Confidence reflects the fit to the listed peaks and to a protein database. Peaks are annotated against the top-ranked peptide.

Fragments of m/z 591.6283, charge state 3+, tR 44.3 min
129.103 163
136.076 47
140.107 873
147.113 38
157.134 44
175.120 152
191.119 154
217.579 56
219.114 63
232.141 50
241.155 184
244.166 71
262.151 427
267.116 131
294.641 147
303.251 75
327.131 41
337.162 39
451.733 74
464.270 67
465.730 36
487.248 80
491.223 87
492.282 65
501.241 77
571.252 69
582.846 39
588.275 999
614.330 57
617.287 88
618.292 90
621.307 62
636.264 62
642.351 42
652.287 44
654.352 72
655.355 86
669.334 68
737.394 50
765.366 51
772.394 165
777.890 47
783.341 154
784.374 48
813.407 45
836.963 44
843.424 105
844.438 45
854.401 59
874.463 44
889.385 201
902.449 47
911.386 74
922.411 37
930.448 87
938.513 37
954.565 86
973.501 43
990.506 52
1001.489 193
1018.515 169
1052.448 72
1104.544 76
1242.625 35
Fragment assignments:
ion	m/z
y1 +R	175.120
y2 +S	262.151
y4 +ND	491.223
y5 +P	588.275
y5(2+)	294.641
y6 +K[+56.0262]	772.394
y7 +A	843.424
y8 +F	990.506
y9 +N	1104.544
y10(2+) +H	621.307
y12(2+) +EK[+56.0262]	777.890
y13(2+) +A	813.407
b2 +FA	219.114
b5 +EK[+56.0262]H	669.334
b7 +NF	930.448
b7(2+)	465.730
b8 +A	1001.489
b8(2+)	501.241
y5-NH3	571.252
y8-NH3(2+)	487.248
b6-H2O	765.366
a2	191.119
a7	902.449
PND internal	327.131
Candidate: FAEK[+56.0262]HNFAK[+56.0262]PNDSR
Match probability: 0.85
Modified residues: propionylation on K4 and propionylation on K9 | Monoisotopic mass: 1771.8642 Da | Matched intensity: 47% | Bond coverage: 11 of 13 | Observed mass: 1771.863 Da | Stretches of unproven order: E3-K4, N11-D12

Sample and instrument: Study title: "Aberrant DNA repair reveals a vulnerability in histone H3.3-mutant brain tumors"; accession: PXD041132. Sample origin: Homo sapiens. Recorded for this sample: strain: U2OS; material: cells (histone gel bands from total extract). Digestion of the proteins employed trypsin. The fragmentation method was HCD, and the measurements were made on Q Exactive HF.